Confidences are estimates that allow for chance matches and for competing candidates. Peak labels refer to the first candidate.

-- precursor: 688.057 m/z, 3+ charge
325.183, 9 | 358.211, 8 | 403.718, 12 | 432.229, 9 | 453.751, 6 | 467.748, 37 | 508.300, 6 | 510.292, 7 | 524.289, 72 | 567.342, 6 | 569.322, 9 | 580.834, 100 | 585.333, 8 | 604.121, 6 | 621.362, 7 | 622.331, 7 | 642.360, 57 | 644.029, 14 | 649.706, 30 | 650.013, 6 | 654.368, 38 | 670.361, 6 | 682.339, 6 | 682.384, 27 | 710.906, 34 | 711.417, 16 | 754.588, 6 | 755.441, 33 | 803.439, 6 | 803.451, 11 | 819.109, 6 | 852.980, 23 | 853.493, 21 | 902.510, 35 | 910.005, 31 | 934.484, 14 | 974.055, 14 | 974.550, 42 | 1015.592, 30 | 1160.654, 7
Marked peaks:
358.211 y3
403.718 b7^2
432.229 b8^2
467.748 b9^2
508.300 y9^2
524.289 b10^2
569.322 y16^3
580.834 b11^2
585.333 y5
642.360 y6
654.368 b12^2
682.384 prec-NH3^3
710.906 b13^2
755.441 y7
803.451 b15^2
852.980 b16^2
902.510 y8
910.005 b17^2
934.484 b9
974.055 b18^2
1015.592 y9
1160.654 b11
Shortlist:
1. SIRHNPTGAILFLGQVNKP, 0.99
Modifications: none
Chemical formula: C93H152N28O25
Calculated mass: 2061.1483 Da
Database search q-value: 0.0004
Species: Mus musculus
Measured neutral mass: 2061.149 Da

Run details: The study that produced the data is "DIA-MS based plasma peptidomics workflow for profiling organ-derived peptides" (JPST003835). The sample was taken from Mus musculus. The sample: material: liver; extract: endogenous peptide extract. Enzyme: none (no digestion step). Instrument: timsTOF HT.